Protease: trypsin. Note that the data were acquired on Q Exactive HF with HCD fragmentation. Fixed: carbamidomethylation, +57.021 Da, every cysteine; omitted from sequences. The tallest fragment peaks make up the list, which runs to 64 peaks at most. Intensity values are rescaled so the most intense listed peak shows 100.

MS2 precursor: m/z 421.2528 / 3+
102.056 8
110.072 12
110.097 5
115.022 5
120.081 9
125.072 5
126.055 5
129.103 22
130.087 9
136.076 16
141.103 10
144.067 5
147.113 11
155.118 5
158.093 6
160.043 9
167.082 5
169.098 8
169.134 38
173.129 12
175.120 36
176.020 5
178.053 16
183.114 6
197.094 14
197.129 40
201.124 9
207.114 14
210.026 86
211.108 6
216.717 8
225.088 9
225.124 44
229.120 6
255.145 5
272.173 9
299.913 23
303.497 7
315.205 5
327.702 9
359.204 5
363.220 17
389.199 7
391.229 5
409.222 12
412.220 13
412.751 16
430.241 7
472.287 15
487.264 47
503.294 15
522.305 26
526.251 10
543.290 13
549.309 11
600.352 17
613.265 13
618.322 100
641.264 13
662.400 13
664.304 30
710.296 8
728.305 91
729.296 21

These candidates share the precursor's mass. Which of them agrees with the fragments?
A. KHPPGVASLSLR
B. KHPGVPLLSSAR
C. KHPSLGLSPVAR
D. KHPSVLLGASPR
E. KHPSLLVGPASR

D fits best.

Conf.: 0.99
Identified fragments: 487.26: y5 | 175.12: y1 | 600.35: y6 | 363.22: b3 | 207.11: y4-NH3++ | 662.40: b6 | 110.07: imm H | 549.31: b5 | 272.17: y2 | 430.24: y4 | 158.09: y1-NH3 | 359.20: y3 | 255.15: y2-NH3 | 125.07: b2-NH3++